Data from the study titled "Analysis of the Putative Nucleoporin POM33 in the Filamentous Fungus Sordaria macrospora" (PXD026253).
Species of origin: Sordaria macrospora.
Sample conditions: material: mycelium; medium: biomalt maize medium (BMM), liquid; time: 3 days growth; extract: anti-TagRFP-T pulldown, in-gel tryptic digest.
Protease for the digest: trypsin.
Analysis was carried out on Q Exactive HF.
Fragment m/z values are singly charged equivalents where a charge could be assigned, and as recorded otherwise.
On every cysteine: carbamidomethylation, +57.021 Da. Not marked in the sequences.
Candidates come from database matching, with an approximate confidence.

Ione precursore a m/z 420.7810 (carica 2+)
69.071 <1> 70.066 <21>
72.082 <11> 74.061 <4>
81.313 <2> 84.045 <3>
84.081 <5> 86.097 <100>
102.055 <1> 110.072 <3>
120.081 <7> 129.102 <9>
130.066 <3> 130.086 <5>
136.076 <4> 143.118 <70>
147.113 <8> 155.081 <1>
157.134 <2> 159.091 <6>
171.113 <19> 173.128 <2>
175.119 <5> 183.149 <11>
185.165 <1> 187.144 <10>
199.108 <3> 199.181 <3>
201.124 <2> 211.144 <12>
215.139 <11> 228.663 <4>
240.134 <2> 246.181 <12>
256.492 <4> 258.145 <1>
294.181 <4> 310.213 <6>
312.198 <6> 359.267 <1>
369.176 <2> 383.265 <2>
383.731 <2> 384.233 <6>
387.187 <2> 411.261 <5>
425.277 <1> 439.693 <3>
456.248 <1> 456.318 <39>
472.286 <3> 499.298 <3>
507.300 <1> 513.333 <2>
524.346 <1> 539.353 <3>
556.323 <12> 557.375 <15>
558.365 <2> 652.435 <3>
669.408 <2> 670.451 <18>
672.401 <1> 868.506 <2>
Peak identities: 147.11 y1+, 246.18 y2+, 359.27 y3+, 456.32 y4+, 228.66 y4++, 670.45 y6+, 171.11 b2+, 129.10 y1-H2O+, 130.09 y1-NH3+, 539.35 y5-H2O+, 652.44 y6-H2O+, 383.27 y7-H2O++, 143.12 a2+, 183.15 PI-CO internal, 187.14 IT-CO internal, 199.11 TP internal, 211.14 PI internal, 215.14 IT internal, 310.21 PIV internal, 411.26 TPIV internal, 425.28 LITP internal, 70.07 imm. P, 72.08 imm. V, 74.06 imm. T, 84.08 imm. K-NH3, 86.10 imm. L/I
Interpretation: GLITPIVK, 99%
Formula: C40H73N9O10
Mass error: -0.7 ppm
Matched intensity: 76%
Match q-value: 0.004
Protein match: Acetyltransferase component of pyruvate dehydrogenase complex (SMACR_09047, A0A8S8ZK53)
Organism: Sordaria macrospora
Neutral mass: 839.547 Da
Termini: one end was not made by the enzyme